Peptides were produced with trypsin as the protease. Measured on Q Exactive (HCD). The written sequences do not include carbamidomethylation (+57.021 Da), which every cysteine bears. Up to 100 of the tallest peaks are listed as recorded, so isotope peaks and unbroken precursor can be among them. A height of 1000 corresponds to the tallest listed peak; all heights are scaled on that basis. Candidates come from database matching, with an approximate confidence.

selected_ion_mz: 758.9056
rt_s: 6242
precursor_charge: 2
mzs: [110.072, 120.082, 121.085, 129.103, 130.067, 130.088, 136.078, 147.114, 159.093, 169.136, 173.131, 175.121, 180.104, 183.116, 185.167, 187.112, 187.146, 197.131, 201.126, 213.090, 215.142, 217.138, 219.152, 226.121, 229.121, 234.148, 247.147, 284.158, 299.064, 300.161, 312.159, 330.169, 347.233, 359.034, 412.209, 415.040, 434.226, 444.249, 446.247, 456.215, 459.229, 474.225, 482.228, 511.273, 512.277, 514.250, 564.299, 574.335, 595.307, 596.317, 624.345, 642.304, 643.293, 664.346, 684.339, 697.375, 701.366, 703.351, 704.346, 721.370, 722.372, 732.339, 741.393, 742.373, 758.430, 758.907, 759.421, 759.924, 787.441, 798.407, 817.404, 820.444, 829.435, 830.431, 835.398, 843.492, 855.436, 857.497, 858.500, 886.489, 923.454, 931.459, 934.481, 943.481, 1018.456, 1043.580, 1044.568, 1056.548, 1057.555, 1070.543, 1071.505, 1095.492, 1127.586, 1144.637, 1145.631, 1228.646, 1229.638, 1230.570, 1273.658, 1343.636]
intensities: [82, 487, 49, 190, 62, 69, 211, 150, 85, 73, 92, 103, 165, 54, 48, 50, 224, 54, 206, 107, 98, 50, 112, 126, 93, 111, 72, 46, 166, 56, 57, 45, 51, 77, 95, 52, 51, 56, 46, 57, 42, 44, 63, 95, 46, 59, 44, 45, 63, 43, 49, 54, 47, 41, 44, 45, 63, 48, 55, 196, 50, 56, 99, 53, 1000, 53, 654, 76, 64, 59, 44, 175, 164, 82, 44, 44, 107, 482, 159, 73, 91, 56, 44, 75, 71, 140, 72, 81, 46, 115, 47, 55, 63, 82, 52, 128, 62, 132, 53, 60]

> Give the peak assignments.
y1 +K	147.114
y2 +S	234.148
y3 +L	347.233
y7	857.497
y8 +W	1043.580
y9 +T	1144.637
b5	474.225
b9	1071.505
y1-H2O	129.103
y1-NH3	130.088
y9-NH3++	564.299
b3-H2O	226.121
b5-H2O	456.215
parent++	758.907
int(VET-H2O)	312.159
int(VET)	330.169
int(PWQV)	511.273
imm. W	159.093
int(PWQV) M+1	512.277
y7 M+1	858.500
y9 M+1	1145.631

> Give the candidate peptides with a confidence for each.
GSVETWPWQVLSK
Match probability: 99%
Could also be: none

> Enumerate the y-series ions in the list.
y1, y2, y3, y7, y8 and y9.

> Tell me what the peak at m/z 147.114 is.
It is y1 at m/z 147.114: the last residue (K), charge 1+.

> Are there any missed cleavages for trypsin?
Missed sites: 0.